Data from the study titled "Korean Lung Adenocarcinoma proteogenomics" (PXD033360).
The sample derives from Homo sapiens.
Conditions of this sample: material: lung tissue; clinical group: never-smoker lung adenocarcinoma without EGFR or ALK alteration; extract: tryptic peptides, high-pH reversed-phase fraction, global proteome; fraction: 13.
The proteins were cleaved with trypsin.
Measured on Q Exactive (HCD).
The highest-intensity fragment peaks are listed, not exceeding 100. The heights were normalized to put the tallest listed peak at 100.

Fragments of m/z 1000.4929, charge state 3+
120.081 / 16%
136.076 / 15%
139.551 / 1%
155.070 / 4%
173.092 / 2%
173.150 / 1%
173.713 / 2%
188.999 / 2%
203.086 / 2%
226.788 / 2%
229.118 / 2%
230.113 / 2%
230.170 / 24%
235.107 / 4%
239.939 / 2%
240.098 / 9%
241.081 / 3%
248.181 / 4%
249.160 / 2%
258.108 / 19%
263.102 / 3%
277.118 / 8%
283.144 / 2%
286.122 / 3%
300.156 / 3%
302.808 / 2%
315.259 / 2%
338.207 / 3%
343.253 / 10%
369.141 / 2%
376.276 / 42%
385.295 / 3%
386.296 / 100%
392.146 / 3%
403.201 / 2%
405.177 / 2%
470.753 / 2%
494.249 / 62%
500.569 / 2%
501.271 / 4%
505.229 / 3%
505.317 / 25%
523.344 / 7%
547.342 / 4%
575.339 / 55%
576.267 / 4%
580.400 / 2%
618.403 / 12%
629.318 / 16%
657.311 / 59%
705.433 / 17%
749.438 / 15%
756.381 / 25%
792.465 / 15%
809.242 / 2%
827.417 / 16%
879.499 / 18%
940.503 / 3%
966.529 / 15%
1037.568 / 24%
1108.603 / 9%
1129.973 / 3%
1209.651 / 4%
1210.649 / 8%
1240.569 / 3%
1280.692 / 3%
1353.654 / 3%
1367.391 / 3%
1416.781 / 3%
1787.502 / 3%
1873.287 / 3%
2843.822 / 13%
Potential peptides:
1. [+229.1629]-LC[+47.9847]YVALDFEQEMATAASSSSLEK[+229.1629] (confidence 90%)
Molecular formula: C123[13C]8H209N27[15N]2O46S2; Precursor mass error: +0.4 ppm; Share of listed intensity explained: 64%; Bonds covered: 17 of 22; Order not shown by the fragments: D7-M12
Fragment ions: F immonium at 120.081; Y immonium at 136.076; internal AT at 173.092; internal MA at 203.086; internal LD at 229.118; internal AAS at 230.113; cleaved tag at 230.170; internal DF-CO at 235.107; internal EQ-H2O at 240.098; internal EQ at 258.108; internal DF at 263.102; internal FE at 277.118; internal ALD at 300.156; a1 at 315.259; b1 at 343.253; y1 at 376.276; internal DFE at 392.146; internal FEQ at 405.177; b2 at 494.249; internal LDFE at 505.229; y2 at 505.317; y3 at 618.403; a3 at 629.318; b3 at 657.311; y4 at 705.433; b4 at 756.381; y5 at 792.465; b5 at 827.417; y6 at 879.499; b6 at 940.503; y7 at 966.529; y8 at 1037.568; y9 at 1108.603; y10 at 1209.651; y11 at 1280.692